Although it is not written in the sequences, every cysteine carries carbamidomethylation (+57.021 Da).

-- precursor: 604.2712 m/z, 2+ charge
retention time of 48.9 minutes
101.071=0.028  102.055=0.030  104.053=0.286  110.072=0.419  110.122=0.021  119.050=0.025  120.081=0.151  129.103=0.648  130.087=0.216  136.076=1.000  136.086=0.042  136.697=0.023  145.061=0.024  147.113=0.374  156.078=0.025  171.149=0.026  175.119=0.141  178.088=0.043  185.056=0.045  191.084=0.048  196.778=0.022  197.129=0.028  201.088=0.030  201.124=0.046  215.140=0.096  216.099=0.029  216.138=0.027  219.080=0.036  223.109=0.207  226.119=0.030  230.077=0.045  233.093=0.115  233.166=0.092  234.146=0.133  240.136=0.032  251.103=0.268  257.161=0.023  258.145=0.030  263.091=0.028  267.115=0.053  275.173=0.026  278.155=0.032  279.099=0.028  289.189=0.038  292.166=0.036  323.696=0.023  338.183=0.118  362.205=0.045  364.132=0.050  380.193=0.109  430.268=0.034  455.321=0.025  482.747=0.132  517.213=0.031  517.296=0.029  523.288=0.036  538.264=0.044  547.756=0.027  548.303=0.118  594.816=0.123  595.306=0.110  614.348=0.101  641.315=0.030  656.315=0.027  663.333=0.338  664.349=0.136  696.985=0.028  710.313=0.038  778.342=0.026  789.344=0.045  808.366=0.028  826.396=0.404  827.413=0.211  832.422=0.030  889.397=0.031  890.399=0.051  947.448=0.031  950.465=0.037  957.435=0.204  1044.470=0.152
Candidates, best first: {"YSMYN(+0.98)SVSQK": 0.99}
Mods: deamidation on N5 | Molecular formula: C52H78N12O19S | Calculated mass: 1206.5227 Da | Error: +4.3 ppm | Matched intensity: 57% | Backbone bonds with an ion: 8 of 9 | Protein: Cap-specific mRNA (nucleoside-2'-O-)-methyltransferase 1 (CMTR1, Q8N1G2) | Residues: 84-93 | Species: Homo sapiens | Precursor neutral mass: 1206.528 Da
Assigned peaks:
147.113 y1
275.173 y2
362.205 y3
548.303 y5
663.333 y6
826.396 y7
957.435 y8
1044.470 y9
251.103 b2
129.103 y1-H2O
130.087 y1-NH3
257.161 y2-H2O
258.145 y2-NH3
233.093 b2-H2O
364.132 b3-H2O
223.109 a2
191.084 int(SM-CO)
216.099 int(SQ)
219.080 int(SM)
279.099 int(YN(+0.98))
101.071 Q immonium
104.053 M immonium
136.076 Y immonium

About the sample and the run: Organism: Homo sapiens. Sample details: strain: MCF7; material: cell line. Digestion protease: trypsin. Precursor fragmentation: HCD.